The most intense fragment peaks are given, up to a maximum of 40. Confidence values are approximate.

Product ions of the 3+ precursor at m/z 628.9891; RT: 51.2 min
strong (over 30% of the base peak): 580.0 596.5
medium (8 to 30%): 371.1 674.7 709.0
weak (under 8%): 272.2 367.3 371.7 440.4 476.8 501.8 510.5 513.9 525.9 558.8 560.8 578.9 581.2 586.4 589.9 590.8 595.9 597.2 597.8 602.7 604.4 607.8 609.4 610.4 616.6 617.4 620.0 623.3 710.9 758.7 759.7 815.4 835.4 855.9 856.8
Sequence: [+229.1629]-HIEPELAGRDS[+79.9663]PVR
Confidence in the match: confident
Close rivals: nothing close
Molecular formula: C75[13C]4H131N23[15N]O27P
Theoretical neutral mass: 1883.9458 Da
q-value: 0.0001
From protein: Vacuolar fusion protein CCZ1 homolog (Ccz1, Q8C1Y8)
Residues: 254-267
Measured neutral mass: 1883.945 Da
Residues the ladder does not order: H1-E3, P4-E5, L6-D10, P12-V13
Peaks accounted for: y3 371.1, y4-H3PO4 440.4, y9-H3PO4^2 476.8, y9^2 525.9, y11-H3PO4^2 589.9, precursor-H3PO4^3 596.5, b3 609.4, b3+i 610.4, b10^2 674.7, b11-H3PO4^2 709.0, b13^2 855.9

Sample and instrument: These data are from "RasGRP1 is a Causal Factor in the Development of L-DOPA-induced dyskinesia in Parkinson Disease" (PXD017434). The sample was prepared from Mus musculus. Recorded for this sample: material: striatum; treatment: L-DOPA; extract: phosphopeptide enrichment (Fe-NTA). The proteins were cleaved with trypsin. Fragmentation by CID; spectra measured on Orbitrap Fusion. Fragments were measured at unit resolution, so match them within 0.5 m/z.